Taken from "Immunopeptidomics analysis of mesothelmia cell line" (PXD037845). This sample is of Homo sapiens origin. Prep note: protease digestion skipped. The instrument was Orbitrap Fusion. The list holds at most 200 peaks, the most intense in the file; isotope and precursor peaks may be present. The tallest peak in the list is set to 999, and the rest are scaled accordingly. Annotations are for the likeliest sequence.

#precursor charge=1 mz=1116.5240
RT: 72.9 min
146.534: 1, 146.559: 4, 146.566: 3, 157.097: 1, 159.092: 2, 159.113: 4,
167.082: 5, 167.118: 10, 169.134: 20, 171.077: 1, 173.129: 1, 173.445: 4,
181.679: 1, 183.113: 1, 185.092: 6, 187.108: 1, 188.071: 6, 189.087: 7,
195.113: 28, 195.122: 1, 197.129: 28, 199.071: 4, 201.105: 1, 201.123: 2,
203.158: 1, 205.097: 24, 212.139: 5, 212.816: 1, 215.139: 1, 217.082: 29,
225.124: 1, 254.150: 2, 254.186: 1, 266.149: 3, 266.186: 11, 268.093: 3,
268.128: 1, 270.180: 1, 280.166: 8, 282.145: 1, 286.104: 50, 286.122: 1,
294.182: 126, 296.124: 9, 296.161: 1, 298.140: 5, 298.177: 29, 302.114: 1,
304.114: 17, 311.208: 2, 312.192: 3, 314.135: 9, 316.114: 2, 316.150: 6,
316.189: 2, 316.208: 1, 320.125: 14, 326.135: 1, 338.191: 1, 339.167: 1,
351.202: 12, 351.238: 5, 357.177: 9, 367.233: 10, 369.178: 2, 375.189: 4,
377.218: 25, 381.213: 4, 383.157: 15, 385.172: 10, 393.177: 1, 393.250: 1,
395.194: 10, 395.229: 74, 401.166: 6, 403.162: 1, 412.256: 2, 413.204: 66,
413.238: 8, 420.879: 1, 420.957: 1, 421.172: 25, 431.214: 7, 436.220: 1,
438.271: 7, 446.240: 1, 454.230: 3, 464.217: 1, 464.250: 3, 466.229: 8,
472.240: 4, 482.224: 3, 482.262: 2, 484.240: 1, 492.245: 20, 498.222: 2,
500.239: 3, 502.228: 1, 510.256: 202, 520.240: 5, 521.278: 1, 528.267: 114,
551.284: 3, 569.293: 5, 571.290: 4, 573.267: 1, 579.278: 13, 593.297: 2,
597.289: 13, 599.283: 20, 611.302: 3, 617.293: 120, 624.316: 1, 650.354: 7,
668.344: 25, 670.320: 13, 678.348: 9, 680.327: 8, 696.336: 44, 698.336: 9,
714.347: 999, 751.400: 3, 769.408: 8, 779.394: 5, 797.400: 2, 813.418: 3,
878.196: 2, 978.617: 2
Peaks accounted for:
159.092 imm(W)
159.113 int SV-CO
167.118 int PP-CO
169.134 int VP-CO
173.129 int VT-CO
183.113 int VT-H2O
187.108 int SV
189.087 a2
195.113 int PP
197.129 int VP
201.123 int VT
205.097 y1
217.082 b2
280.166 int PVT-H2O
294.182 int VPP
298.140 int ESV-H2O
298.177 int PVT
302.114 y2-H2O
304.114 b3
316.150 int ESV
320.125 y2
381.213 int SVPP
393.250 int VPPV
395.229 int PPVT
403.162 y3-H2O
413.204 int ESVP
421.172 y3
472.240 a5
482.224 b5-H2O
500.239 b5
502.228 y4-H2O
510.256 int PPVTD
520.240 y4
569.293 a6
579.278 b6-H2O
597.289 b6
599.283 y5-H2O
617.293 y5
678.348 b7-H2O
696.336 y6-H2O
714.347 y6
769.408 a8
779.394 b8-H2O
797.400 b8
813.418 y7
Best match: SESVPPVTDW (very high)
Precursor mass error: +2.9 ppm